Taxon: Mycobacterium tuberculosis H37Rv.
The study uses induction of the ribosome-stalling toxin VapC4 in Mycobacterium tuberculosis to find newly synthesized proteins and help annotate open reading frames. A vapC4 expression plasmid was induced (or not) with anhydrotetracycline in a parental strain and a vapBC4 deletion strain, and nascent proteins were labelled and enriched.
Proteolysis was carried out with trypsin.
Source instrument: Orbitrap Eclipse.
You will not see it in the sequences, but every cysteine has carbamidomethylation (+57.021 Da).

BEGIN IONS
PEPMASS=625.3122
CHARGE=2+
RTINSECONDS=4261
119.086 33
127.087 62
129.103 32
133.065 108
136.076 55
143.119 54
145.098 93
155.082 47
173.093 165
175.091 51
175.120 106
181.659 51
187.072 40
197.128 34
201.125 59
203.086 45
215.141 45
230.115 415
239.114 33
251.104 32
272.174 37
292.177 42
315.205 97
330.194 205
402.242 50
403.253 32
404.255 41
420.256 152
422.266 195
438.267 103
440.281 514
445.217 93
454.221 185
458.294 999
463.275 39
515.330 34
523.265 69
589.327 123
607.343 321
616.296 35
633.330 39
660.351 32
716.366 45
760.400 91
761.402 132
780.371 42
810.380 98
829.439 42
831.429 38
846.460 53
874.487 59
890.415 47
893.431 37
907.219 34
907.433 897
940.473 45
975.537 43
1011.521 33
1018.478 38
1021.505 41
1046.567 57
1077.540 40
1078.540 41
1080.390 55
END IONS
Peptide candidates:
1) TAGLPGTEGQYR | 0.99
Elemental formula: C53H84N16O19
Calculated mass: 1248.6099 Da
Share of listed intensity explained: 33%
Bond coverage: 6 of 11
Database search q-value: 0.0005
Protein: Deoxyguanosinetriphosphate triphosphohydrolase-like protein (dgt, P9WNY7)
Residues: 24-35
Order not fixed by the main ion series: T1-A2, G6-E8, G9-Y11
Peaks accounted for:
136.08	imm Y
145.10	a2+
155.08	b2-H2O+
173.09	b2+
175.12	y1+
230.12	b3+
445.22	y8-H2O++
454.22	y8++
523.27	y4+
810.38	y7+
907.43	y8+
1077.54	y10+
1078.54	y10+ M+1